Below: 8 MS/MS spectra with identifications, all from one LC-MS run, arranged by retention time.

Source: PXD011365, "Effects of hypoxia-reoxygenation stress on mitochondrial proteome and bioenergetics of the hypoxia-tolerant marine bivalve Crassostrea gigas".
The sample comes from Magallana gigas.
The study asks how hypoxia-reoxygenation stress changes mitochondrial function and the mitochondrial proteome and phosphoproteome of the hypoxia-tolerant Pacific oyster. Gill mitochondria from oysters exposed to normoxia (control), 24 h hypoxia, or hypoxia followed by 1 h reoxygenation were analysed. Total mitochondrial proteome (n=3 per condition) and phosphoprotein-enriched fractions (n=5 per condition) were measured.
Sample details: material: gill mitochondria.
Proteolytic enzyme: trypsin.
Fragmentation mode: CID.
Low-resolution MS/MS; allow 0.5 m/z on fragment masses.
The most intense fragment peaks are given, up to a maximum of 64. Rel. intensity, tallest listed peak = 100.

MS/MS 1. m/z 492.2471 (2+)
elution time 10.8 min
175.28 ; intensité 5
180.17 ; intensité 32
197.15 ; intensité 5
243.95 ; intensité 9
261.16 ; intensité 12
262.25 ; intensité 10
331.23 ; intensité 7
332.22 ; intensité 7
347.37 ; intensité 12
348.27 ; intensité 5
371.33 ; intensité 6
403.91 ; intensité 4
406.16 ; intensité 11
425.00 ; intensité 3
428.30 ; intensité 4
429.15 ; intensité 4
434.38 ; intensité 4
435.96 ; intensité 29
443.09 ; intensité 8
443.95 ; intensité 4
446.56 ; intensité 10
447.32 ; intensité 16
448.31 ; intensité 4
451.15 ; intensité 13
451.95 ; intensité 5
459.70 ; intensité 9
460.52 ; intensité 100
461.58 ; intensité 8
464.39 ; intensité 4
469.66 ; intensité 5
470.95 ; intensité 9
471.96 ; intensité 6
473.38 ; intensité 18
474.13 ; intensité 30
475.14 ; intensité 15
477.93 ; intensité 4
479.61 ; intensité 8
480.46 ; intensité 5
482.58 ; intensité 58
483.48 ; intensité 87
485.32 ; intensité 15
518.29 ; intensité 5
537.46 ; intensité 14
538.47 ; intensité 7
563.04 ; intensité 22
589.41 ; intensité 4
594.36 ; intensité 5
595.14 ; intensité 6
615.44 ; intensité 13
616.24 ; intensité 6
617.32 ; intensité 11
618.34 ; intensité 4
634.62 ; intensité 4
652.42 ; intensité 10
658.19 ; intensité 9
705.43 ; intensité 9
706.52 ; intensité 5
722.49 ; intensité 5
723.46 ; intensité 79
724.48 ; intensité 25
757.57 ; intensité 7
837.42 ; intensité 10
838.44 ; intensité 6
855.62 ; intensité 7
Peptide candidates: {"LM[Oxidation]ADFKDK": "very strong"}
Peak annotations:
y2	262.25
y4	537.46
y5	652.42
y6	723.46
y7^2+	435.96
b2	261.16
b3	332.22
b4	447.32
b5	594.36
b6	722.49
b7	837.42
b6-NH3 or y6-H2O	705.43
p-H2O^2+	483.48
b4 iso1	448.31
y6 iso1	724.48
b7 iso1	838.44

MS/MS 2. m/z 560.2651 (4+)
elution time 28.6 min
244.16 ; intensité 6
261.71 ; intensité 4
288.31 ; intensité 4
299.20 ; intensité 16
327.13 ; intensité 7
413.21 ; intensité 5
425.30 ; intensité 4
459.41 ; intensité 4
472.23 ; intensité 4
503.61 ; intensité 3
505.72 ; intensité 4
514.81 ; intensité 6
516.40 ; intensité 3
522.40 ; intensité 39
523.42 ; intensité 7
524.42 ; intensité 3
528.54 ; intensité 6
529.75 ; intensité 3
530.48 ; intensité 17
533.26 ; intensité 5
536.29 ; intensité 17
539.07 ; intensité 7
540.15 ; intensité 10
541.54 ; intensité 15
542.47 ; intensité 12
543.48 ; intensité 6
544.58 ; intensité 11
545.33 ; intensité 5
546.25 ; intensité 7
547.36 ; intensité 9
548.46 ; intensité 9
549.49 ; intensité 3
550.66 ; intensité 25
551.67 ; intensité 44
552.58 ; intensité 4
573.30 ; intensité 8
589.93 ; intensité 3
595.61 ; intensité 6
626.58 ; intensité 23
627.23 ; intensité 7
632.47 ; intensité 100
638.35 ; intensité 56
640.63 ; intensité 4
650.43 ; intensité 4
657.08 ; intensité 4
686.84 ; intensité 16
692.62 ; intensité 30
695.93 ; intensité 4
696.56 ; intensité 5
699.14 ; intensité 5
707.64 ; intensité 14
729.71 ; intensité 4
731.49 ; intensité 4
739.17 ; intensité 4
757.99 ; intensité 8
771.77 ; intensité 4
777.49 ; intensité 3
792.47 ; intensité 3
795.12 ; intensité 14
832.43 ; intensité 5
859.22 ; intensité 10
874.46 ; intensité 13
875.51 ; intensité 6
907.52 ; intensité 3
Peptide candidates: {"YYQKLETEKEEM[Oxidation]QPSYR": "very strong"}
Peak annotations:
y3	425.30
y4	522.40
y5	650.43
y11^2+	707.64
y15^3+	638.35
y16^3+	692.62
b2	327.13
b12^2+	795.12
b12^3+	530.48
b13^2+	859.22
b13^3+	573.30
b14^2+	907.52
a2	299.20
y4 iso1	523.42

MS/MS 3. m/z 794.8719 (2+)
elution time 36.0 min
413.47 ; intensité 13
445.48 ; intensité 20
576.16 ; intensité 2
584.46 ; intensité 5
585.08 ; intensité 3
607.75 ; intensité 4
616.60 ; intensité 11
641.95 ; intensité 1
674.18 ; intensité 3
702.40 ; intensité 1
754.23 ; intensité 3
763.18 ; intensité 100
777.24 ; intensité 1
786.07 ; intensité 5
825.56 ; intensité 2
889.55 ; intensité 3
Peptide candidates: {"[Acetyl]-AEDQVDGLGM[Oxidation]SRPR": "strong"}
Peak annotations:
y8	889.55
y8^2+	445.48
y11^2+	616.60
y12^2+	674.18
b5	585.08
p-H2O^2+	786.07

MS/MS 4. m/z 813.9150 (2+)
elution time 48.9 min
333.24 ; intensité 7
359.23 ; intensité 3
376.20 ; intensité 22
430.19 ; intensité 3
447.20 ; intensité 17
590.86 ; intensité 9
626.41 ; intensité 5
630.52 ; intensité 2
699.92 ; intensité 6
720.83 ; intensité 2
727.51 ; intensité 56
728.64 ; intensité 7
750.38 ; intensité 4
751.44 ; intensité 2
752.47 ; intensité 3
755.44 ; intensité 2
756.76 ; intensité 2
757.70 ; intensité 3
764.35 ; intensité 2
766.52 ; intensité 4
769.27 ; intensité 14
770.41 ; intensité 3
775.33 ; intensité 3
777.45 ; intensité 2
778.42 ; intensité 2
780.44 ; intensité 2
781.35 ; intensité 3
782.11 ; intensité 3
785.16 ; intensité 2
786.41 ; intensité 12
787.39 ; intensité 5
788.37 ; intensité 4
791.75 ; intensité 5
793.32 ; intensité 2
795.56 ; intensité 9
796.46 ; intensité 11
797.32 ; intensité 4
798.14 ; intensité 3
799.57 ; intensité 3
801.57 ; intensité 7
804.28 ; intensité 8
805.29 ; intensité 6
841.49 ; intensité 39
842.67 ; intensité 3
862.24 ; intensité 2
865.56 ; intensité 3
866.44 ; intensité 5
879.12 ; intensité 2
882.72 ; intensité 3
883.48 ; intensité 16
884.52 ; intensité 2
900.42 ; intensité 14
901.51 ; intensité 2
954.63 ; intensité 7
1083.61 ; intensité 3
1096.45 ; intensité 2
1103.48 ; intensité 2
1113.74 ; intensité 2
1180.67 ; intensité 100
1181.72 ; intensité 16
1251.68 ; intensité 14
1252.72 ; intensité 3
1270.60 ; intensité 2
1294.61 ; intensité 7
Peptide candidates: {"NNFAPEINPPTVSAR": "very strong"}
Peak annotations:
y3	333.24
y6	630.52
y7	727.51
y8	841.49
y9	954.63
y10	1083.61
y11	1180.67
y11^2+	590.86
y12	1251.68
y12^2+	626.41
y13^2+	699.92
b3	376.20
b4	447.20
b7	786.41
b8	900.42
b12	1294.61
b3-NH3	359.23
b4-NH3	430.19
b7-NH3	769.27
b8-NH3	883.48
y7 iso1	728.64
b7-NH3 iso1	770.41
b7 iso1	787.39
y8 iso1	842.67
b8-NH3 iso1	884.52
b8 iso1	901.51
y11 iso1	1181.72
y12 iso1	1252.72

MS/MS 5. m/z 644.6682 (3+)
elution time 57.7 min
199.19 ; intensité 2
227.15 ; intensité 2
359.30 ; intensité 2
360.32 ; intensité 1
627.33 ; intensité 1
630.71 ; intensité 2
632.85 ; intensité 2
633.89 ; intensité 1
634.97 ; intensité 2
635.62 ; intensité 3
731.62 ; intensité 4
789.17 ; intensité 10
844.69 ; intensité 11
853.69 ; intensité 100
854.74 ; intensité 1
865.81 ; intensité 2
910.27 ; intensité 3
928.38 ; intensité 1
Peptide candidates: {"LIEDSDINTADITDRLK": "strong"}
Peak annotations:
y11^2+	630.71
y13^2+	731.62
y14^2+	789.17
y15^2+	853.69
y16^2+	910.27
b2	227.15
y15-H2O^2+	844.69

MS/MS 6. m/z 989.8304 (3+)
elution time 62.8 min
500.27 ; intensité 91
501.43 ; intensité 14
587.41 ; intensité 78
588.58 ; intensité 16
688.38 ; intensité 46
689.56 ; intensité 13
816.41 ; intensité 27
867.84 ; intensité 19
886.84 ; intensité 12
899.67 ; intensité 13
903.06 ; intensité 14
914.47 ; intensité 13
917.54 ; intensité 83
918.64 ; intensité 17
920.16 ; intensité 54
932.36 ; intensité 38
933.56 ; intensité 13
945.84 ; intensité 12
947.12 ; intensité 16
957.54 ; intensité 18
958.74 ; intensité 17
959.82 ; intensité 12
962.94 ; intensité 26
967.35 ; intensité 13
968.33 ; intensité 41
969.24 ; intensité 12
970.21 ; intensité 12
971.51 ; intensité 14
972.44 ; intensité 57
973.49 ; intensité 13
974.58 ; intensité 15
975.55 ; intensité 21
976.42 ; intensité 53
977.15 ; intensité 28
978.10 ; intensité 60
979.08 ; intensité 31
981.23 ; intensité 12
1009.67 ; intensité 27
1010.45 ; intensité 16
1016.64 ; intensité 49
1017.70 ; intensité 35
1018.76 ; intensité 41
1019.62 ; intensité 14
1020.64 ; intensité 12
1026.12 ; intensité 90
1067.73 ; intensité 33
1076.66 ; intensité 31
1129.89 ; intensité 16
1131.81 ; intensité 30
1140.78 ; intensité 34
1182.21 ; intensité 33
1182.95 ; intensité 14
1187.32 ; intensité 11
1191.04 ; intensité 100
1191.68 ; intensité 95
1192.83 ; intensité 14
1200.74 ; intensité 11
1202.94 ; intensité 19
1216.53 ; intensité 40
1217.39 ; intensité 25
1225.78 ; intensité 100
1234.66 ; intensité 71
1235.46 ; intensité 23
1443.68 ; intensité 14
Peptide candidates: {"FQVSTQQVSGSANQYQAIITQTSPLDR": "strong"}
Peak annotations:
y4	500.27
y5	587.41
y6	688.38
y7	816.41
y8	917.54
b20^2+	1076.66
b21^2+	1140.78
b22^2+	1191.04
b23^2+	1234.66
b20-H2O^2+	1067.73
b21-H2O^2+	1131.81
b22-H2O^2+	1182.21
b23-H2O^2+	1225.78
y4 iso1	501.43
y5 iso1	588.58
y6 iso1	689.56

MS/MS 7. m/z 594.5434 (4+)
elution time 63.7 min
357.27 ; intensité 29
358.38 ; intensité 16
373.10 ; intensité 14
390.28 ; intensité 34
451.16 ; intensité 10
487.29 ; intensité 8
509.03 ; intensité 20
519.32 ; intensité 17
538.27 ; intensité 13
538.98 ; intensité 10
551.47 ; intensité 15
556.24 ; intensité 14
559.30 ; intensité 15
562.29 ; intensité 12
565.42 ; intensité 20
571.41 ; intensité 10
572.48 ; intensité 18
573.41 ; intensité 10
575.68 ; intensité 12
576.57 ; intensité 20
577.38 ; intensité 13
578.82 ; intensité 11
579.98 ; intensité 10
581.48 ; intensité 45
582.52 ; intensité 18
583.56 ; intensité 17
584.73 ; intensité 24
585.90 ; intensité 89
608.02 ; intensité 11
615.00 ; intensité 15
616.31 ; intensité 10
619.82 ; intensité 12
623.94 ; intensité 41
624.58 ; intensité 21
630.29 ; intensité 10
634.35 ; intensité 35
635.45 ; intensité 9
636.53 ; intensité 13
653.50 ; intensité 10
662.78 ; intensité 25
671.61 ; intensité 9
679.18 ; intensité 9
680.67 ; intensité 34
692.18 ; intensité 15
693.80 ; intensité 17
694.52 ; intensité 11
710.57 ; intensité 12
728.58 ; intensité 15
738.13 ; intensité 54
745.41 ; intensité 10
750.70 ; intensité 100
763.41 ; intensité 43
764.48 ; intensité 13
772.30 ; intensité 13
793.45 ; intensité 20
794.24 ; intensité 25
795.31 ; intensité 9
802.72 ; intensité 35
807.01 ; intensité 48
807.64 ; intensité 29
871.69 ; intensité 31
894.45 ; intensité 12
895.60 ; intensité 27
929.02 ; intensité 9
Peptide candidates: {"AKGETVGEEDIEKIIEDESQR": "very strong"}
Peak annotations:
y3	390.28
y4	519.32
y5	634.35
y6	763.41
y10^2+	623.94
y11^2+	680.67
y12^2+	738.13
y13^2+	802.72
y15^2+	895.60
b5	487.29
b8	772.30
b10^2+	509.03
b11^2+	565.42
b14^2+	750.70
b15^2+	807.01
b16^2+	871.69
b16^3+	581.48
b17^2+	929.02
y5 iso1	635.45
y6 iso1	764.48

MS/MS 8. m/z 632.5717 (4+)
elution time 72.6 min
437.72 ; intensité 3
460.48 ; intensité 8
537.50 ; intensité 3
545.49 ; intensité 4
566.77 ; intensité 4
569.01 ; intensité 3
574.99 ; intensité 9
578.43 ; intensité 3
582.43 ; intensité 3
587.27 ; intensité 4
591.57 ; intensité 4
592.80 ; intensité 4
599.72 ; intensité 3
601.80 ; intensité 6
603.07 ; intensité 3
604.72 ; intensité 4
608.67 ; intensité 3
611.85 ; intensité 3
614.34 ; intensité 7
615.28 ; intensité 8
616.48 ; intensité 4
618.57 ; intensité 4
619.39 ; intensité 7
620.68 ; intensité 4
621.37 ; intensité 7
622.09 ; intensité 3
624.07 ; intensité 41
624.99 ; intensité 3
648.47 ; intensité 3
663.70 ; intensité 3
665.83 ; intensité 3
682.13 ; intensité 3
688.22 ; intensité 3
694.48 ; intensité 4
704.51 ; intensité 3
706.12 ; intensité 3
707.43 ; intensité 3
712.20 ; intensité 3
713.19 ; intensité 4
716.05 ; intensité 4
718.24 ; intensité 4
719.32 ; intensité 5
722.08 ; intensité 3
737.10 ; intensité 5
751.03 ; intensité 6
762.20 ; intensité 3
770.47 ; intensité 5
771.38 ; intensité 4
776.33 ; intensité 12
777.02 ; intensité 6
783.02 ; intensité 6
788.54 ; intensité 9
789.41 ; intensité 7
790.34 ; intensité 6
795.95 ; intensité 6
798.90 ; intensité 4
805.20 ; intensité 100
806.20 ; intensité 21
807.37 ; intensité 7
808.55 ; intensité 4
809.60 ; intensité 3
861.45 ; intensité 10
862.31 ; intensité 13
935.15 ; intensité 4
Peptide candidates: {"LSSAEGNFLGDYALVENLETTKR": "strong"}
Peak annotations:
y7	861.45
y13^2+	776.33
y14^2+	805.20
y15^3+	574.99
y16^3+	624.07
b8-H2O	788.54